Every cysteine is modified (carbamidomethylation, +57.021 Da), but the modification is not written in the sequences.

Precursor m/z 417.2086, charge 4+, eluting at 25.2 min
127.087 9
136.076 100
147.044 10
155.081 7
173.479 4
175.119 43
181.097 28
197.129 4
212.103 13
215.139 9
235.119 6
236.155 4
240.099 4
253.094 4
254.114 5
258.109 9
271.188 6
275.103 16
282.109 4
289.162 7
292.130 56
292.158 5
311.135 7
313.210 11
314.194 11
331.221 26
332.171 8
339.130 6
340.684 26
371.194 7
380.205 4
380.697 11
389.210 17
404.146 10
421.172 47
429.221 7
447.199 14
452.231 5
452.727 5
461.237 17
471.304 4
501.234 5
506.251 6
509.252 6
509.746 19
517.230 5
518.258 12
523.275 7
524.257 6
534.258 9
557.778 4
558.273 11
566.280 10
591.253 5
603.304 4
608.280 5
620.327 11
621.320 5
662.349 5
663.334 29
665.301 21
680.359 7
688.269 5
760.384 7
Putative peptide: YQELPNSGPPHDRR 99%
PTMs: none | Elemental formula: C71H108N24O23 | Bond coverage: 10 of 13 | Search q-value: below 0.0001 | Protein's organism: Homo sapiens
Peak identities:
127.087 9 int GP-CO
136.076 100 immonium Y
147.044 10 ?
155.081 7 int GP
173.479 4 ?
175.119 43 y1
181.097 28 ?
197.129 4 ?
212.103 13 int PN
215.139 9 ?
235.119 6 int PH
236.155 4 ?
240.099 4 int QE-H2O
253.094 4 int HD
254.114 5 ?
258.109 9 int QE
271.188 6 ?
275.103 16 b2-NH3
282.109 4 ?
289.162 7 ?
292.130 56 b2
292.158 5 y4²⁺
311.135 7 ?
313.210 11 y2-H2O
314.194 11 y2-NH3
331.221 26 y2
332.171 8 y5-NH3²⁺
339.130 6 ?
340.684 26 y5²⁺
371.194 7 int QEL
380.205 4 y6-H2O²⁺
380.697 11 y6-NH3²⁺
389.210 17 y6²⁺
404.146 10 b3-NH3
421.172 47 b3
429.221 7 y3-NH3
447.199 14 int PPHD
452.231 5 y8-H2O²⁺
452.727 5 y8-NH3²⁺
461.237 17 y8²⁺
471.304 4 ?
501.234 5 ?
506.251 6 int PHDR
509.252 6 y9-H2O²⁺
509.746 19 y9-NH3²⁺
517.230 5 b4-NH3
518.258 12 y9²⁺
523.275 7 ?
524.257 6 ?
534.258 9 b4
557.778 4 y10-H2O²⁺
558.273 11 y10-NH3²⁺
566.280 10 y4-NH3
591.253 5 ?
603.304 4 int PPHDR
608.280 5 ?
620.327 11 ?
621.320 5 ?
662.349 5 y5-H2O
663.334 29 y5-NH3
665.301 21 ?
680.359 7 y5
688.269 5 ?
760.384 7 y6-NH3

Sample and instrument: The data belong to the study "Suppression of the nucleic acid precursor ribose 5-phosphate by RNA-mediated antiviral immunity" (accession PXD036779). The sample derives from Homo sapiens. The study asks how the antiviral kinase PKR changes host glucose metabolism, and proposes that it phosphorylates and inhibits ribose 5-phosphate isomerase A (RPIA). In this proteomics part, split-Venus-tagged RPIA was co-expressed in PKR-suppressed HEK293 cells with either wild-type PKR or kinase-dead PKR (K296R). Complexes were captured by GFP-Trap to map phosphorylated residues. Sample details: strain: HEK293 (PKR suppressed); material: cells; time: 48 h after transfection; extract: GFP-Trap pull-down, tryptic digest. Enzymatic digestion was performed using trypsin. Note that the instrument was Orbitrap Fusion.